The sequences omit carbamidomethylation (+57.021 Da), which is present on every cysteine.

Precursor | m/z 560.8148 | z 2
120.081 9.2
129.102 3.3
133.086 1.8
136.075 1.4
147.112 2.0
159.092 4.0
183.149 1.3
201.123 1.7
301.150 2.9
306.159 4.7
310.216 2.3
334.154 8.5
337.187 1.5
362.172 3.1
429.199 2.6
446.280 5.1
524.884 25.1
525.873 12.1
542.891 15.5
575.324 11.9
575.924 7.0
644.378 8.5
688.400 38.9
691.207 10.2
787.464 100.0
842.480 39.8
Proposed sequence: FWVLETVAR 85%
Modified residues: none; Theoretical neutral mass: 1119.6077 Da; Precursor mass error: +6.6 ppm; Explained intensity: 57%; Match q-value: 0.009; Source protein: Ubiquinol oxidase (CHLRE_03g172500v5, A8IEF7); Location: 217-225; Measured neutral mass: 1119.615 Da; Order taken from the database: F1-W2, T6-R9
Ions assigned:
120.081  F immonium
159.092  W immonium
201.123  TV internal
306.159  a2
334.154  b2
446.280  y4
575.324  y5
688.400  y6
787.464  y7

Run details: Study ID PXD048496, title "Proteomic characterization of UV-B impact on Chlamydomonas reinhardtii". This sample is of Chlamydomonas reinhardtii origin. Recorded for this sample: material: cells, membrane-enriched pellet; treatment: UV-B; time: 16 h; medium: High Salt Medium. The enzyme used for digestion was trypsin. Tandem mass spectra were obtained on Q Exactive HF.